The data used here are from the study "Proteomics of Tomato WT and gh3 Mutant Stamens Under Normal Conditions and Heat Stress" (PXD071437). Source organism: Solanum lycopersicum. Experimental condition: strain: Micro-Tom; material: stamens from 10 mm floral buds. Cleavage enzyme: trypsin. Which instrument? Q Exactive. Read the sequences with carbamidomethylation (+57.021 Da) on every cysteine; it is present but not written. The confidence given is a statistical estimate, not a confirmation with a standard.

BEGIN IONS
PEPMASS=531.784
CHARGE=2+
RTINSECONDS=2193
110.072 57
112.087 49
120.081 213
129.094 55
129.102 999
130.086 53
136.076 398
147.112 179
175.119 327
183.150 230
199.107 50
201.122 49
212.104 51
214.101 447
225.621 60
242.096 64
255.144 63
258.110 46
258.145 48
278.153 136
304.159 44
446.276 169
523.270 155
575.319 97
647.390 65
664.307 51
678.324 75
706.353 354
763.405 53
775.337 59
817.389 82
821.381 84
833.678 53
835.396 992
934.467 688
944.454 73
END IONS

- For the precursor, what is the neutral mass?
  Using (m/z − 1.00728) × 2, the mass is 1061.553 Da.

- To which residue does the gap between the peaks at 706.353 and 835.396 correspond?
  The two peaks differ by 129.043; this matches glutamate (E), residue mass 129.043.

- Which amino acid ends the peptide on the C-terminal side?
  Arginine (R).

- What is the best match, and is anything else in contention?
  KVEMELGTR
Reliability: confident, 99%

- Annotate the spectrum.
  y7 (835.40); y8 (934.47); y6 (706.35); y1 (175.12); y4 (446.28); p-NH3++ (523.27); y5 (575.32); y7-H2O (817.39); immonium R-NH3 (112.09)